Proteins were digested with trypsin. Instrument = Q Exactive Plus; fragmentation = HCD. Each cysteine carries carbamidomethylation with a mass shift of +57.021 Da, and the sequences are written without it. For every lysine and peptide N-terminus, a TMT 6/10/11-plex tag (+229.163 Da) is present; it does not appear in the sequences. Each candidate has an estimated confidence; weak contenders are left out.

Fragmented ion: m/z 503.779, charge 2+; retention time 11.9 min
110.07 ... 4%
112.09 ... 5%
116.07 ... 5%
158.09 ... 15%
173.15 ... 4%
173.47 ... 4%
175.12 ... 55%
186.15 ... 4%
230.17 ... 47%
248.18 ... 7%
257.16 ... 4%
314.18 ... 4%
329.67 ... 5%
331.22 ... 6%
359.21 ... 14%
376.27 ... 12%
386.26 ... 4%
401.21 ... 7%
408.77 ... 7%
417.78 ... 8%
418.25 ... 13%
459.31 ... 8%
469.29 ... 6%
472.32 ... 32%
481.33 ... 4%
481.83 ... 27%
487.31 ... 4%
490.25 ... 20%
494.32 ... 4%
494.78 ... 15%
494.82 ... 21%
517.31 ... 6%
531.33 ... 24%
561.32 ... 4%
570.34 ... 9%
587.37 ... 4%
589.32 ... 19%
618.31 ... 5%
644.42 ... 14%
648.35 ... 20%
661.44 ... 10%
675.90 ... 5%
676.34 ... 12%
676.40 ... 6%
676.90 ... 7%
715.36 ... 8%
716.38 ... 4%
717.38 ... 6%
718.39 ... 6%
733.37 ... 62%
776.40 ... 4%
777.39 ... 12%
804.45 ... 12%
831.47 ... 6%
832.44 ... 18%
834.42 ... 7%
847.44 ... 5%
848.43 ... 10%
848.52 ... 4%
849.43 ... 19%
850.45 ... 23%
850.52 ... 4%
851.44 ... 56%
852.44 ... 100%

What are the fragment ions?
112.09 = imm. R-NH3 | 158.09 = y1-NH3 | 175.12 = y1 | 230.17 = tag ion | 257.16 = y2-NH3 | 314.18 = y3-NH3 | 331.22 = a1 | 359.21 = b1 | 401.21 = y4-NH3 | 490.25 = b2 | 494.78 = parent-H2O^2+ | 517.31 = y5 | 561.32 = a3 | 589.32 = b3 | 648.35 = y6 | 715.36 = b5-H2O | 733.37 = b5 | 804.45 = a6 | 832.44 = b6

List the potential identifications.
EMVSGVR (confident, 99%)

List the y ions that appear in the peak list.
y1, y5 and y6.

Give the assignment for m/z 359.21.
That's b1 at m/z 359.21, in other words the first residue (E), charge 1+.

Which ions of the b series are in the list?
b1, b2, b3, b5 and b6.